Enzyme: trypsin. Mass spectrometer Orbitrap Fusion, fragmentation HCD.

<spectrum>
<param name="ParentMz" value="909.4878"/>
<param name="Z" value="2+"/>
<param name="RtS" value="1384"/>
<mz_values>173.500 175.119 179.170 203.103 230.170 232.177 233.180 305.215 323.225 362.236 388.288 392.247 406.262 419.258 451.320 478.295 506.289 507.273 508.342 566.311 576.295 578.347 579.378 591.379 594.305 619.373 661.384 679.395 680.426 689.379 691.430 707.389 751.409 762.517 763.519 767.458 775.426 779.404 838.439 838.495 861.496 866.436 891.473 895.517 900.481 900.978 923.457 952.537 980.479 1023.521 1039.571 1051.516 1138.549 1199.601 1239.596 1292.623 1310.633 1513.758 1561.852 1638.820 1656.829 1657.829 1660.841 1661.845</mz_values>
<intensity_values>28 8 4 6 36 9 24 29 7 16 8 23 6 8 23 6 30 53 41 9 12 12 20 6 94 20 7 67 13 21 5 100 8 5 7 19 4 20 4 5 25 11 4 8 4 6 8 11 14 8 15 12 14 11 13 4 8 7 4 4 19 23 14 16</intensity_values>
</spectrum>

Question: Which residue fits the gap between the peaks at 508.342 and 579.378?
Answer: With a residue mass of 71.037, alanine (A) matches the gap of 71.036.

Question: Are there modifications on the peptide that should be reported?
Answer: Yes. To be listed: a TMTpro tag on the N-terminus, carbamidomethylation on C5 and a TMTpro tag on K14.

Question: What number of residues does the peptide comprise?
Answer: Peptide length = 14 residues.

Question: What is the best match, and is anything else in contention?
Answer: {"(+304.21)-GGSLC(+57.02)SGGASTAGK(+304.21)": "99%"}

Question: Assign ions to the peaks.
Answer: {"whole tag": 305.22, "b1": 362.24, "b2": 419.26, "y1": 451.32, "a3": 478.30, "b3": 506.29, "y2": 508.34, "y3": 579.38, "a4": 591.38, "b4": 619.37, "y4": 680.43, "a5": 751.41, "y5": 767.46, "b5": 779.40, "a6": 838.44, "y6": 838.50, "b6": 866.44, "y7": 895.52, "p-H2O^2+": 900.48, "p-NH3^2+": 900.98, "b7": 923.46, "y8": 952.54, "b8": 980.48, "a9": 1023.52, "y9": 1039.57, "b9": 1051.52, "b10": 1138.55, "y10": 1199.60, "b11": 1239.60, "b12-H2O": 1292.62, "b12": 1310.63}

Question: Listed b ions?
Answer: b1, b2, b3, b4, b5, b6, b7, b8, b9, b10, b11 and b12.

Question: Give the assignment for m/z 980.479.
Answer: The ion b8 accounts for m/z 980.479: the first 8 residues (GGSLCSGG), charge 1+.

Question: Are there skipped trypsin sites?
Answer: Missed cleavages: none.